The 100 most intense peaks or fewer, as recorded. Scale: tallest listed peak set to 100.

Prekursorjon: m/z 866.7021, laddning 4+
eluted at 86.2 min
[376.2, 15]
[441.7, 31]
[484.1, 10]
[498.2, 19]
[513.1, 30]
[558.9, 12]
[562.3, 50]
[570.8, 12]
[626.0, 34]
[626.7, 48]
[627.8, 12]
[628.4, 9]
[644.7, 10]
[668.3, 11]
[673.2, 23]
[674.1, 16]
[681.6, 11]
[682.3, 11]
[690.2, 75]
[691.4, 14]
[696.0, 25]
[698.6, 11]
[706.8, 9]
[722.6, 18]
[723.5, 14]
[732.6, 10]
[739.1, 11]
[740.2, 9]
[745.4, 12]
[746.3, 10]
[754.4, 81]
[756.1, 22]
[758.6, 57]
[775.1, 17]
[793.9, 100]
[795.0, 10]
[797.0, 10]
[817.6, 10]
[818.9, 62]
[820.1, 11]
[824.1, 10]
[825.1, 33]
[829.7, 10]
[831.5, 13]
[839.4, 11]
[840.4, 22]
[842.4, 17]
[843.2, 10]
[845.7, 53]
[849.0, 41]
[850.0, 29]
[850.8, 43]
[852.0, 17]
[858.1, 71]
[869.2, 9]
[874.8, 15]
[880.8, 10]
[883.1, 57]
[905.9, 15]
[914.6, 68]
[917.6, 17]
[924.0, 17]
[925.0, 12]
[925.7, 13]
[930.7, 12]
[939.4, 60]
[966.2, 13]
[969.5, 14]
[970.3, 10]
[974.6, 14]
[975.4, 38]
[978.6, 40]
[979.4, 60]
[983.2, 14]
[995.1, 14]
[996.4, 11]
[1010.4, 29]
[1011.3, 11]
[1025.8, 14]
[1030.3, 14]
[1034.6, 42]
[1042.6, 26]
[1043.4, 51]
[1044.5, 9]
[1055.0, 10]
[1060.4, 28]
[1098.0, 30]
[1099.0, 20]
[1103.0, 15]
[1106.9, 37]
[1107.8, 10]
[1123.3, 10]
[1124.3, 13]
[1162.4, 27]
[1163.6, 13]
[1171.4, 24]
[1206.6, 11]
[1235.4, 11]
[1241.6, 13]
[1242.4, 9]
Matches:
1. [+229.1629]-EAEHEGLQQQQEQLAAVYEALLQDHK[+229.1629] [0.99]
Modified residues: a TMT 6/10/11-plex tag on the N-terminus and a TMT 6/10/11-plex tag on K26
Chemical formula: C145[13C]8H241N39[15N]2O50
Theoretical neutral mass: 3462.7785 Da
Error: +0.2 ppm
Matched intensity: 38%
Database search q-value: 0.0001
Measured neutral mass: 3462.779 Da
Residues whose order the peaks leave open: E1-G6, A16-A20, L21-Q23
Identified fragments: 793.9 y12^2+ | 754.4 b11^2+ | 914.6 y14^2+ | 818.9 b12^2+ | 979.4 y15^2+ | 939.4 b14^2+ | 883.1 b13^2+ | 758.6 y11^2+ | 1043.4 y16^2+ | 562.3 b8^2+ | 850.8 y13^2+ | 975.4 b15^2+ | 1106.9 y17^2+ | 441.7 b6^2+ | 513.1 y2 | 1171.4 y18^2+ | 376.2 y1 | 1241.6 b20^2+ | 1235.4 y19^2+ | 628.4 y3

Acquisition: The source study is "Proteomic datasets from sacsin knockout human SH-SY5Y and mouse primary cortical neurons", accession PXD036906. The sample was obtained from Mus musculus. The proteins were cleaved with trypsin. Fragmentation | CID. Fragment masses are of low resolution, good to about 0.5 m/z.